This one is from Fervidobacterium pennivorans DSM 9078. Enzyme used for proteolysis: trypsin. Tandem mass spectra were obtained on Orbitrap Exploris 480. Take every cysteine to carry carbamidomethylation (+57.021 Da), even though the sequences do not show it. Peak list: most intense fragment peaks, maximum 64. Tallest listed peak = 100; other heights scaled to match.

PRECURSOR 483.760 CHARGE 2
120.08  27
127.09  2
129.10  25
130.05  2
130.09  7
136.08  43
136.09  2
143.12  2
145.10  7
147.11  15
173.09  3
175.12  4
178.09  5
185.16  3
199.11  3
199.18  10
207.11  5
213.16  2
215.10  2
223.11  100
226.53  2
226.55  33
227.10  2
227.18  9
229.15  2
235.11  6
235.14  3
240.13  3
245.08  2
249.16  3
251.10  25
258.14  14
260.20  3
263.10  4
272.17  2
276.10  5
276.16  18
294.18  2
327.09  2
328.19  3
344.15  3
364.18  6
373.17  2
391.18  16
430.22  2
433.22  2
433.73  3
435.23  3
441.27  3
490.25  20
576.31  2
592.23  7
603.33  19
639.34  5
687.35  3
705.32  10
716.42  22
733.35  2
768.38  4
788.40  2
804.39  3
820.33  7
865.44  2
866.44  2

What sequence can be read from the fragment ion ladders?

Precursor at m/z 483.760 and 2+, hence neutral mass 965.505 Da.

y series, C-terminal end first, starting from the mass of water plus a proton (19.018):
y1 147.11: +128.09 = K
y2 276.16: +129.05 = E
y3 391.18: +115.02 = D
y4 490.25: +99.07 = V
y5 603.33: +113.08 = L/I
y6 716.42: +113.09 = L/I
From the last y ion up to MH+: 250.09 = possibly S + Y

b-ion series, N-terminus onward, starting at 1.007 (a proton):
b2 251.10: +250.09 = possibly S + Y
b3 364.18: +113.08 = L/I

What the steps support is [250.09]LLVDEK; they leave the rest open. L stands for leucine or isoleucine, which have the same mass.

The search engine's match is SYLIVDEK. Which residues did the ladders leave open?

SY accounts for the 250.09 gap (calc. 250.095).
Calculated mass 965.507 Da; observed 965.505 Da.

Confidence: confident, 99%
Peak annotations: 129.10 is y1-H2O, 130.09 is y1-NH3, 136.08 is Y immonium, 147.11 is y1, 185.16 is int(IV-CO), 199.18 is int(LI-CO), 213.16 is int(IV), 215.10 is int(VD), 223.11 is a2, 227.18 is int(LI), 245.08 is int(DE), 251.10 is b2, 258.14 is y2-H2O, 276.16 is y2, 328.19 is int(IVD), 344.15 is int(VDE), 364.18 is b3, 391.18 is y3, 441.27 is int(LIVD), 490.25 is y4, 603.33 is y5, 716.42 is y6